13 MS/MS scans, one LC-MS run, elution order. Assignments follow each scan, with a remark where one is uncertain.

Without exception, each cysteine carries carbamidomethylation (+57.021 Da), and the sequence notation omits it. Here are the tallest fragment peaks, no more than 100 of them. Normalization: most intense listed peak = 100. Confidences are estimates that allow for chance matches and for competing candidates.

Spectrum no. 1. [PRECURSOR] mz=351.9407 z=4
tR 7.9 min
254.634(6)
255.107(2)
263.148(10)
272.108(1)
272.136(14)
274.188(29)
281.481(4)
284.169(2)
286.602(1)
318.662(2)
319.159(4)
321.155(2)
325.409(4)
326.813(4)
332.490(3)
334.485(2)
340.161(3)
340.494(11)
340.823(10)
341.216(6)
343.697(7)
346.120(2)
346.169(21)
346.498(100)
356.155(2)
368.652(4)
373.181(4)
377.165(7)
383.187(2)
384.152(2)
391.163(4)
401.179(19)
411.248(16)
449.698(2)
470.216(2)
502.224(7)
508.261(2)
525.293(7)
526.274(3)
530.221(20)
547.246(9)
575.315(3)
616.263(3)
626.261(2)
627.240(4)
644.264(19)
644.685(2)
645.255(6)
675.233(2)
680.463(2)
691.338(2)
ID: unknown

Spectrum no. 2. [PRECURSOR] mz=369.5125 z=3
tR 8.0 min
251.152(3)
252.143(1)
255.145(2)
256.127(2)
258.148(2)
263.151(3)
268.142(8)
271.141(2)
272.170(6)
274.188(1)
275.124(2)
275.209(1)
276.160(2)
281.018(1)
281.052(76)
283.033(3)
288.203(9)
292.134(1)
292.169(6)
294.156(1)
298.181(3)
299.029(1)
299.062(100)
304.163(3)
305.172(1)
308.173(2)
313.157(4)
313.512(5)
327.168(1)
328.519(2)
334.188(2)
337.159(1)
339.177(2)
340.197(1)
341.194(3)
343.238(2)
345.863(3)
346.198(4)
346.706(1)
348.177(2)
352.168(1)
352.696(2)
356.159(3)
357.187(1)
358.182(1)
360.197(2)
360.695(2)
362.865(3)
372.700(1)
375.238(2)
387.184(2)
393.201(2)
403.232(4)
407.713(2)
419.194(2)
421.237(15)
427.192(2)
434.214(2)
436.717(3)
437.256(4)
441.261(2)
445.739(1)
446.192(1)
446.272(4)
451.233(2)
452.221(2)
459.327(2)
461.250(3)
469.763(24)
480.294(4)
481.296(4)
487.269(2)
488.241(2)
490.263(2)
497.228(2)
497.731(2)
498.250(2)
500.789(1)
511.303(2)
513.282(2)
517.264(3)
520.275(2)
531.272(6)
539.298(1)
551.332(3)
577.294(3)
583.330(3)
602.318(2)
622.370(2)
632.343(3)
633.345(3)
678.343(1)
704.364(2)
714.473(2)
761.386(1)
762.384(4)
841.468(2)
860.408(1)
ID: unknown

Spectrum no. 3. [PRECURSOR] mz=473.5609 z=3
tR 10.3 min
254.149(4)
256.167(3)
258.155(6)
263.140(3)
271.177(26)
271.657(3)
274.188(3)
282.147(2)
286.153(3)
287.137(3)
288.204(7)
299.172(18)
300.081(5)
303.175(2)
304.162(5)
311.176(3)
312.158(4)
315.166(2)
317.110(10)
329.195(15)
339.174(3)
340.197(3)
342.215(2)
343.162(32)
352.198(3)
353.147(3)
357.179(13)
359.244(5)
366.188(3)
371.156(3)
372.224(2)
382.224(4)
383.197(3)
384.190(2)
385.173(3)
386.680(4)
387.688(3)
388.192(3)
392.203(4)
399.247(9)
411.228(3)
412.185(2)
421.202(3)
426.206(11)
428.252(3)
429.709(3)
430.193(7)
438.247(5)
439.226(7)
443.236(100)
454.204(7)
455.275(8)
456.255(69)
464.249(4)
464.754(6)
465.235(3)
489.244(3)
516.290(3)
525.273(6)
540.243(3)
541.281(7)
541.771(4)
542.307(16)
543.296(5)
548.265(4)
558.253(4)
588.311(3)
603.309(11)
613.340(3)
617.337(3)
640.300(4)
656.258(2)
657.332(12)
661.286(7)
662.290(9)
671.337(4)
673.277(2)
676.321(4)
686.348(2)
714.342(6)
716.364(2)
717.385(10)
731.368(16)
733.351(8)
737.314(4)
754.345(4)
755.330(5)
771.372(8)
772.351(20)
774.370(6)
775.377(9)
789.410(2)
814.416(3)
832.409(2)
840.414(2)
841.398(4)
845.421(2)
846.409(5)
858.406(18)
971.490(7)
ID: unidentified

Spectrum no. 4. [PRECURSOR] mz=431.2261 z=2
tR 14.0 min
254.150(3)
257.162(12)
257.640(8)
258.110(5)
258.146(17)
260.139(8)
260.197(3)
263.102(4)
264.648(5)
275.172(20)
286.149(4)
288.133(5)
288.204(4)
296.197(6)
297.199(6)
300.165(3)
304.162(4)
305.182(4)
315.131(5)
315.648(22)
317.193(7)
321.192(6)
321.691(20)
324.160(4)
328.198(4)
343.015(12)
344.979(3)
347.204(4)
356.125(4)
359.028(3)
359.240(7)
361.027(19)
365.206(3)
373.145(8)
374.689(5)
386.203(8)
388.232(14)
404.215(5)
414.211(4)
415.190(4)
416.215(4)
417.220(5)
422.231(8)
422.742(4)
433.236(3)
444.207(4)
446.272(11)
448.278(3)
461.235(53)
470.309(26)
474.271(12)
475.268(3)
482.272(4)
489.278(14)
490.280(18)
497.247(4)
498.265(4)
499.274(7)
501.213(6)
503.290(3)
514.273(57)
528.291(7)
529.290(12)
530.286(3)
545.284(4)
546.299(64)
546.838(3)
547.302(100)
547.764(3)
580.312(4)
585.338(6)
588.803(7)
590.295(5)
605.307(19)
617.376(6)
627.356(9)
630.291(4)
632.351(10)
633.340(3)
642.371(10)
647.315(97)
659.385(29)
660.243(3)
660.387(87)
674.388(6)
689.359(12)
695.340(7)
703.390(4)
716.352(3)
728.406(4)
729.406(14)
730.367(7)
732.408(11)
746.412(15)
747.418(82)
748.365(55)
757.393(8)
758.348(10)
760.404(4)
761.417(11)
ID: LTWGEQK, high, 85%
Matched peaks: {"y5": 647.315, "y6": 748.365, "y4": 461.235, "y5-NH3^2+": 315.648, "y2": 275.172, "y2-NH3": 258.146, "y2-H2O": 257.162, "y3-H2O": 386.203, "int WGEQ": 501.213, "y6^2+": 374.689, "y3": 404.215, "int GEQ": 315.131, "y5-NH3": 630.291, "y4-NH3": 444.207, "y5^2+": 324.160}

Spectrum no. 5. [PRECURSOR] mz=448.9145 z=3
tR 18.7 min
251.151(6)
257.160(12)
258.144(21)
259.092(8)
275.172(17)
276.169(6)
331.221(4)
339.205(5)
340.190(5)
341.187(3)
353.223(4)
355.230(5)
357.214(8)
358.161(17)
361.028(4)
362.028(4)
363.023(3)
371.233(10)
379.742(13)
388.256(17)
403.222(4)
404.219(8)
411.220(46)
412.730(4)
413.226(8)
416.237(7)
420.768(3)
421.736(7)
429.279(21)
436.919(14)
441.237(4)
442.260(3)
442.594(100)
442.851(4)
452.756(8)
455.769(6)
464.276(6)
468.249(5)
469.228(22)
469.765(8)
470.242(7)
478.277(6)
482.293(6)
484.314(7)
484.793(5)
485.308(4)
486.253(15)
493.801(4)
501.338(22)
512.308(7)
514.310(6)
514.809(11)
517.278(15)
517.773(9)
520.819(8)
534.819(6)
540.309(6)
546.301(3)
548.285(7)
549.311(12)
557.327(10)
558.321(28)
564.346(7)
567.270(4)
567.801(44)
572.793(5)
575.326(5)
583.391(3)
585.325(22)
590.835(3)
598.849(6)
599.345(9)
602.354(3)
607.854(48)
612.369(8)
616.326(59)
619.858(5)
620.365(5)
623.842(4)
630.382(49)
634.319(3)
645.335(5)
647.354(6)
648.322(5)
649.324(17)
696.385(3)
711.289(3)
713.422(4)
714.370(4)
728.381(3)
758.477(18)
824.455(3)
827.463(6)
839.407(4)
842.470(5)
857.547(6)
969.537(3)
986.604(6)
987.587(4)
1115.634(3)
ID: IPTEVMLTERR, high, 85%
Matched peaks: {"y10^2+": 616.326, "y10^3+": 411.220, "y9^2+": 567.801, "y8^2+": 517.278, "y7^2+": 452.756, "a5": 512.308, "b5": 540.309, "y2": 331.221, "b4": 441.237, "y6^2+": 403.222}
Apparently also in the isolation window: KVEEVKELLQK, charge 3, m/z 448.27; its peaks: y2 275.172, b3 357.214, y3 388.256, y4 501.338, b5 585.325, y5 630.382, b6 713.422, y6 758.477, b7 842.470, y7 857.547, y9 1115.634

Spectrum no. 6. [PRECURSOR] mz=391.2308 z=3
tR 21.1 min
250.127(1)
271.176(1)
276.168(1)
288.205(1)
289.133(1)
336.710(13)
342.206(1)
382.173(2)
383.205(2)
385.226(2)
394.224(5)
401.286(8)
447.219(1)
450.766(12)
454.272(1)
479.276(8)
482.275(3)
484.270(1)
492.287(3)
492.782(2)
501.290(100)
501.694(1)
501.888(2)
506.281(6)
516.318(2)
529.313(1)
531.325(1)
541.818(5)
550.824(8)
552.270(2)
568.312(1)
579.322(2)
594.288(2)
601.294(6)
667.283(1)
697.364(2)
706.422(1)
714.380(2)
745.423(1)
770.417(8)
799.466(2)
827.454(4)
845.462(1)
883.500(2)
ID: no peptide assigned

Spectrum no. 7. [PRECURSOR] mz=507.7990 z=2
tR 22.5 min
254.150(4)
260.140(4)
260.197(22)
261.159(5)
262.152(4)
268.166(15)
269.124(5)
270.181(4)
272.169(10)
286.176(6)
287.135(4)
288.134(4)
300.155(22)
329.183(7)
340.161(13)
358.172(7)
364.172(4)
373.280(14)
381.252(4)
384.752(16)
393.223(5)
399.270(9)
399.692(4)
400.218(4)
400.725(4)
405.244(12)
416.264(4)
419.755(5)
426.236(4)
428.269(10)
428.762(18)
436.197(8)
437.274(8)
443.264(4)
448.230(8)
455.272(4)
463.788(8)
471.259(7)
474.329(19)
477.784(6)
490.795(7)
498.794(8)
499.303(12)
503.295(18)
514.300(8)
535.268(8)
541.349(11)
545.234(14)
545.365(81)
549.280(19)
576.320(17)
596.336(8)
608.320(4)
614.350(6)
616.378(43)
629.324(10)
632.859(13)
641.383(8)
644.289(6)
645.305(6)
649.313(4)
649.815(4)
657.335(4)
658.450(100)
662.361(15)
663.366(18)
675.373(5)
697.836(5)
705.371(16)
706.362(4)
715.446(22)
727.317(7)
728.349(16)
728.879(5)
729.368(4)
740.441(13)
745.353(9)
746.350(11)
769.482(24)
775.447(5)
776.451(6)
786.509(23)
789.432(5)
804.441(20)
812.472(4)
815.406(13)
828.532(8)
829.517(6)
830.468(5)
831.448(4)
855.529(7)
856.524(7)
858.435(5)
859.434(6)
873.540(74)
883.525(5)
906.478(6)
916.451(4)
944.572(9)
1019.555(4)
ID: GELVLSLQR, moderate, 80%
Matched peaks: {"y5": 616.378, "b3": 300.155, "y6": 715.446, "y4": 503.295, "precursor-H2O^2+": 498.794, "y7": 828.532, "y3": 416.264}
Apparently also in the isolation window: AASQIATLLK, charge 2, m/z 508.31; its peaks: y2 260.197, b4 358.172, y3 373.280, b5 471.259, y4 474.329, y5 545.365, y6 658.450, y7 786.509, y8 873.540

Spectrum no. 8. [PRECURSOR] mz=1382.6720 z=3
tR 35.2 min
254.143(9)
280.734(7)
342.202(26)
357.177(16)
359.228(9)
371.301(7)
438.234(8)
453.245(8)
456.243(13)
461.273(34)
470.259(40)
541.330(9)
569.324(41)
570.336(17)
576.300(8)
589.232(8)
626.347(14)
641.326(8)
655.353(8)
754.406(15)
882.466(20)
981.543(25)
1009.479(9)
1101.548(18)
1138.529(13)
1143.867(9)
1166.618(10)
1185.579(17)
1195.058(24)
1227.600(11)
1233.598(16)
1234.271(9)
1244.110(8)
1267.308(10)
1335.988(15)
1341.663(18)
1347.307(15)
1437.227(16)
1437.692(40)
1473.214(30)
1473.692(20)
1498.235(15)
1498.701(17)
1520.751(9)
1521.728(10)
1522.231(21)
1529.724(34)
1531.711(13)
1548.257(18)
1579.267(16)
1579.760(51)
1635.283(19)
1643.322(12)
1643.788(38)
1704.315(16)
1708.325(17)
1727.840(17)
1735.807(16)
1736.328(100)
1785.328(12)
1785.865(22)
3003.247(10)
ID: unassigned

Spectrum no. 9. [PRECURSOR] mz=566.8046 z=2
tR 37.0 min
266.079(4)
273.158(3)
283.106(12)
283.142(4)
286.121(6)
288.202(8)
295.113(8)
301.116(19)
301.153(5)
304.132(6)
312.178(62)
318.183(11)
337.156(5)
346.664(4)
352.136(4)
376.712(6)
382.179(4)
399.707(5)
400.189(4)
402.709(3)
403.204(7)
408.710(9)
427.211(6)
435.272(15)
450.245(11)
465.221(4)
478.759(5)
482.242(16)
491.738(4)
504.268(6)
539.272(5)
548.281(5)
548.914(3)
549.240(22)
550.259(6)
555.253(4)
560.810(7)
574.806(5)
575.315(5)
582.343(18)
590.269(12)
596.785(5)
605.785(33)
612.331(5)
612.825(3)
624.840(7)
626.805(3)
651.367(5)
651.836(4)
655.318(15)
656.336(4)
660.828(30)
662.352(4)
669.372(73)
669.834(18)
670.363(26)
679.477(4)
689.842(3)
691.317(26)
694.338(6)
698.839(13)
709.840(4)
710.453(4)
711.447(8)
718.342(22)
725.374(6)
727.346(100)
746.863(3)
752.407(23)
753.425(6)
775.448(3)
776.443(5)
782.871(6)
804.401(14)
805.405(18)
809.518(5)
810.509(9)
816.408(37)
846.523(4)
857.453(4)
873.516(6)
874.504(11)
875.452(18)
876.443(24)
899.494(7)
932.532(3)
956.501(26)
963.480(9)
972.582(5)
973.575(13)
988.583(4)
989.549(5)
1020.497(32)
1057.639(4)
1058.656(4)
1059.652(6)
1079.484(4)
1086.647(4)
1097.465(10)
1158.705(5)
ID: unassigned
Seems to contain ions of: LGFM[Oxidation]SFFIR, charge 2, m/z 567.29; its peaks: y2 288.202, b3 318.183, y3 435.272, y4 582.343, y5 669.372, y6 816.408, y7 963.480, y8 1020.497

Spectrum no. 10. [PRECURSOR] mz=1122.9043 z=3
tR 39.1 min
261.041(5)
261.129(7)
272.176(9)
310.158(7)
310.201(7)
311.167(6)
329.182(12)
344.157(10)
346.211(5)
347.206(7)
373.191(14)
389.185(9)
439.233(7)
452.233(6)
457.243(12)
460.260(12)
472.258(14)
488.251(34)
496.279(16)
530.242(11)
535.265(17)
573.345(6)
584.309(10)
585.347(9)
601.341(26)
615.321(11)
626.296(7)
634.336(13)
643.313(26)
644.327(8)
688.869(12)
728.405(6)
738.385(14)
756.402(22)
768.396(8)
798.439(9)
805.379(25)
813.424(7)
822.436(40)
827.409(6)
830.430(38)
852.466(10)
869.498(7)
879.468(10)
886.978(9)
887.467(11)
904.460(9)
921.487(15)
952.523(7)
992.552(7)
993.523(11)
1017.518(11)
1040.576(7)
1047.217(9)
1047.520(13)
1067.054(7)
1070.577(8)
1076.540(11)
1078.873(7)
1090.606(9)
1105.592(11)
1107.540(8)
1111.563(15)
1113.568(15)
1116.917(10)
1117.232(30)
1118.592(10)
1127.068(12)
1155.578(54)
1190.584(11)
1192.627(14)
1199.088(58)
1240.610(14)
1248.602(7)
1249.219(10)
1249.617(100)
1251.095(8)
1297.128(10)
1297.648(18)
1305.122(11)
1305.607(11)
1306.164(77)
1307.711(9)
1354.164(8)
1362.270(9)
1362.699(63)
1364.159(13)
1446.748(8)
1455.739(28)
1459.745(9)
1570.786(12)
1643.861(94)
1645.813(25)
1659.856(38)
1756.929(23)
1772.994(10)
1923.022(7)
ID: no peptide assigned

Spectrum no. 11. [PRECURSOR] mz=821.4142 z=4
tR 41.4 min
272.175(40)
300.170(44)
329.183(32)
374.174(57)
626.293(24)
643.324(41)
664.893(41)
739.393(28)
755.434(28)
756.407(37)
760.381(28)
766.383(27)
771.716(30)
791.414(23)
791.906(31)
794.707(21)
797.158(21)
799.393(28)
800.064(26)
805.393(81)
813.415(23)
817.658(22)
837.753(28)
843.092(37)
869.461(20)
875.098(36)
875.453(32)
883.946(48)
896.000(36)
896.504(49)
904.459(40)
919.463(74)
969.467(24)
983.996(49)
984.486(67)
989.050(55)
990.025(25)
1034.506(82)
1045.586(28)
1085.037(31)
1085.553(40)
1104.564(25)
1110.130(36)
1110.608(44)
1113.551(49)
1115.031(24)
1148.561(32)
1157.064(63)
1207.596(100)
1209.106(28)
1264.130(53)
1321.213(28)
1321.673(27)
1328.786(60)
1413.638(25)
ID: not identified

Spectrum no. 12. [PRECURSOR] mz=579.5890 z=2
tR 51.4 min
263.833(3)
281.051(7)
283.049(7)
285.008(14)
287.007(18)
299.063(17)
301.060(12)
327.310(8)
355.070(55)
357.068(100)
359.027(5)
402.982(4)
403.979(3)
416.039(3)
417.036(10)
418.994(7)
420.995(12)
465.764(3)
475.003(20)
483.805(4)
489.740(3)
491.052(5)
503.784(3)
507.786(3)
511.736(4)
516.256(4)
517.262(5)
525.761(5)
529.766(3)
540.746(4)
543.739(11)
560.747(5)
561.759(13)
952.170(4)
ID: no confident match

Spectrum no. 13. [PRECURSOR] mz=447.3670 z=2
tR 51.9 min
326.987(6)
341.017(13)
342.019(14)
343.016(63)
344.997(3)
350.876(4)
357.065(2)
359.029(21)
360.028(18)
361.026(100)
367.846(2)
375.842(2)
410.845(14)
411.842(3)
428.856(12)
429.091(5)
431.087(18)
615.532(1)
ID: unidentified

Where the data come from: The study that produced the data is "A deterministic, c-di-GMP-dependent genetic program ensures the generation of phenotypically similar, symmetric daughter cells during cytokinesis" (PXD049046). Biological source: Myxococcus xanthus. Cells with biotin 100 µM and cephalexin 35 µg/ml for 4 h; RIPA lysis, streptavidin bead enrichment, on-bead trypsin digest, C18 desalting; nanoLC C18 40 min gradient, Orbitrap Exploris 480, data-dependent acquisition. Conditions of this sample: material: cells; treatment: biotin 100 µM and cephalexin 35 µg/ml; time: 4 h; medium: 1% CTT liquid medium; extract: streptavidin enrichment of biotinylated proteins, on-bead tryptic digest. The protein sample was treated with trypsin for digestion. MS/MS on Orbitrap Exploris 480, fragmentation by HCD.